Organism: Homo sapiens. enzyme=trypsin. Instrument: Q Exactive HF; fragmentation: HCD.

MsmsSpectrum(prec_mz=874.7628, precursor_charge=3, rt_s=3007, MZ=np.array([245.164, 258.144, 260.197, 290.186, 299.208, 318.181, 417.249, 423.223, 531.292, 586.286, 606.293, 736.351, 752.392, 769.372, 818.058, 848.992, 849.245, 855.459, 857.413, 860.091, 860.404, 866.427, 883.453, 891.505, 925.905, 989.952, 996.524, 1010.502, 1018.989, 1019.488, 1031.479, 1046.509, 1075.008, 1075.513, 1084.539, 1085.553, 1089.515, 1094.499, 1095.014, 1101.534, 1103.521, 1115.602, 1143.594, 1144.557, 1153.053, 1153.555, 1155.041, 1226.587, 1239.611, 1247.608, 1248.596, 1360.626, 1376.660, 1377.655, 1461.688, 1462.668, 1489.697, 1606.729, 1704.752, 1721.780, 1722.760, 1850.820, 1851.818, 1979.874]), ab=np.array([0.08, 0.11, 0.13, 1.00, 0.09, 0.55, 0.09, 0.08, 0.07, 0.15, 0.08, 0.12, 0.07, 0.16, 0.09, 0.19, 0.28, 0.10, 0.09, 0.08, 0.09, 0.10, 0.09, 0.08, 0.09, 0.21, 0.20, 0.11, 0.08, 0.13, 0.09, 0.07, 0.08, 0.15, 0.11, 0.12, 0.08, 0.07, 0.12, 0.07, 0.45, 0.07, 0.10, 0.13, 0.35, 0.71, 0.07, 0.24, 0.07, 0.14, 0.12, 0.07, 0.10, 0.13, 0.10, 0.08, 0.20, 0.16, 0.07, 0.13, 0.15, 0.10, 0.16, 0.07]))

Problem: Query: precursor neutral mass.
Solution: Applying (m/z − 1.00728) × 3 yields 2621.267 Da.

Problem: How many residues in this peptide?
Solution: It has 21 residues.

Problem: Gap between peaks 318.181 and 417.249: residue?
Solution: The residue matching the gap of 99.068 is valine (V), residue mass 99.068.

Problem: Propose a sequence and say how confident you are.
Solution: (+57.02)-IFVGGIKEDTEEYNLRDYFEK, 0.90

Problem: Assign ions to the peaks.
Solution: y3 (423.223), y4 (586.286), y6 (857.413), y8 (1084.539), y9 (1247.608), y10 (1376.660), y12 (1606.729), y13 (1721.780), y14 (1850.820), y14(2+) (925.905), y15(2+) (989.952), y16(2+) (1046.509), y17(2+) (1075.008), y18(2+) (1103.521), y19(2+) (1153.053), y20(2+) (1226.587), y20(3+) (818.058), b2 (318.181), b3 (417.249), b5 (531.292), b17(2+) (1018.989), y2-H2O (258.144), y13-NH3 (1704.752), y18-H2O(2+) (1094.499), y18-NH3(2+) (1095.014), a2 (290.186), int. GIK (299.208), b17(2+) 13C (1019.488), y17(2+) 13C (1075.513), y19(2+) 13C (1153.555), y10 13C (1377.655), y14 13C (1851.818)